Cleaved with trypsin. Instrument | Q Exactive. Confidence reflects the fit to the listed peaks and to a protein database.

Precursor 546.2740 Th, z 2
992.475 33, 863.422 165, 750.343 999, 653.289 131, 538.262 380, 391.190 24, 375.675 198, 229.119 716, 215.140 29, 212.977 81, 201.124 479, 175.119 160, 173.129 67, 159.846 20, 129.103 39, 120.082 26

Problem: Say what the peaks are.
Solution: 120.082 is immonium F, 175.119 is y1, 201.124 is a2, 229.119 is b2, 375.675 is y6++, 391.190 is y3, 538.262 is y4, 653.289 is y5, 750.343 is y6, 863.422 is y7, 992.475 is y8

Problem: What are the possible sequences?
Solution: VEIPDFSER
Reliability: 0.99

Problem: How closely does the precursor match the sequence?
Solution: Since the calculated m/z is 546.2720, the error works out to +3.6 ppm.